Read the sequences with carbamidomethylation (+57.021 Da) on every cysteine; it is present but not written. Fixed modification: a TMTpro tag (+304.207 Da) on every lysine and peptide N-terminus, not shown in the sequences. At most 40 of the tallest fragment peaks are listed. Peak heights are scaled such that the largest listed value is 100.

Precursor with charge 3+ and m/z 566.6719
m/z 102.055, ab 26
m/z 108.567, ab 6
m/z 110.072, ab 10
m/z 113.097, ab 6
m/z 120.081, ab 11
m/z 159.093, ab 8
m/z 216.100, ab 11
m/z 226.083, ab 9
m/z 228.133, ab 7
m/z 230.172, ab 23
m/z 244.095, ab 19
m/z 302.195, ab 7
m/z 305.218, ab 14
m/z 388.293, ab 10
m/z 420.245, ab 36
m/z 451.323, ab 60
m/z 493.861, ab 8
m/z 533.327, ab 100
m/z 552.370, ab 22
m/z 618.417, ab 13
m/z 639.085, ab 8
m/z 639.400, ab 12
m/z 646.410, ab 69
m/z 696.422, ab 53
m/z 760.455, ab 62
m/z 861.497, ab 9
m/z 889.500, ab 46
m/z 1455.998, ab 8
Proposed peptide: DLLNELGSTK
How sure: high, 99%
PTMs: only the fixed ones
Molecular formula: C62[13C]14H130N14[15N]4O24
Monoisotopic mass: 1696.9856 Da
Explained intensity: 84%
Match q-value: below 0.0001
From protein: WD repeat-containing protein 11 (Wdr11, Q8K1X1)
Position in protein: 1208-1217
Taxon: Mus musculus
Neutral mass: 1696.994 Da
Fragment assignments:
533.327: b_2
646.410: b_3
760.455: b_4
451.323: y_1
696.422: y_4
889.500: b_5
420.245: b_1
102.055: imm(E)
552.370: y_2
244.095: int(NE)
305.218: whole tag
618.417: a_3
639.400: y_3
216.100: int(NE-28)
861.497: a_5
226.083: int(NE-18)
228.133: int(LN)

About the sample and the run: Source species: Mus musculus. Sample conditions: material: medial prefrontal cortex. The digestion used trypsin. The instrument was Orbitrap Fusion Lumos.